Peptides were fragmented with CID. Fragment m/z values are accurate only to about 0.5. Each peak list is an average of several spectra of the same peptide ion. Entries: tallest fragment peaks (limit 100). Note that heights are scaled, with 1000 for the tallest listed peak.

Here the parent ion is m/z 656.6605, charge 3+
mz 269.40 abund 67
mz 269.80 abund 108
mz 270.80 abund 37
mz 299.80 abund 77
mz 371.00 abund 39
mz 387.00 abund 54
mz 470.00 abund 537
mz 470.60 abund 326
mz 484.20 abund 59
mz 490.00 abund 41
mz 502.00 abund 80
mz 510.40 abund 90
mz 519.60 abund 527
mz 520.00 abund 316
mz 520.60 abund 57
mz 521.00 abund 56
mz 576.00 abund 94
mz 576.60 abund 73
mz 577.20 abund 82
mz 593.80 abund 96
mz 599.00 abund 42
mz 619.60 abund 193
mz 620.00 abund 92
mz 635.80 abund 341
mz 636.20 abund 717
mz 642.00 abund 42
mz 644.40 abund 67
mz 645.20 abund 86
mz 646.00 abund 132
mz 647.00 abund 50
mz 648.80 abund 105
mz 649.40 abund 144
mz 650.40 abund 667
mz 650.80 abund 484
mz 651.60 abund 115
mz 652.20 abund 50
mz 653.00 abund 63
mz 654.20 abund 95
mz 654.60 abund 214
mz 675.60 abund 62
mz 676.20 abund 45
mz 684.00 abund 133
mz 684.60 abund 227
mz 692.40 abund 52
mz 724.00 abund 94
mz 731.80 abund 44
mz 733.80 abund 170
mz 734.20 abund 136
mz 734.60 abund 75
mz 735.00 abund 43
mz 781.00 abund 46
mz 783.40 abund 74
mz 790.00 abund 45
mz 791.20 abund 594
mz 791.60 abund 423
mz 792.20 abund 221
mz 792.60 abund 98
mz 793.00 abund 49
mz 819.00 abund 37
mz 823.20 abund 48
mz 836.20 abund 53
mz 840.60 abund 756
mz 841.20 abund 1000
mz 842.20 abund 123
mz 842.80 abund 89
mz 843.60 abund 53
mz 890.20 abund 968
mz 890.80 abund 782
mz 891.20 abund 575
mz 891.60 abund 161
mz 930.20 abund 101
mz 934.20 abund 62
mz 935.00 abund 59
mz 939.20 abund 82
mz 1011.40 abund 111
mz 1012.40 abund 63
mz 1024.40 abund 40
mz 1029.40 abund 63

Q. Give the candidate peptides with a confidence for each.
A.
1) TSVVDVESLVPTHDEQGR: very strong, 99%

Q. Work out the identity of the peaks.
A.
519.60,y9 2+
620.00,y11 2+
650.80,prec-H2O 3+
684.60,y12 2+
733.80,y13 2+
791.20,y14 2+
841.20,y15 2+
890.20,y16 2+
934.20,y17 2+
939.20,y8
1029.40,b10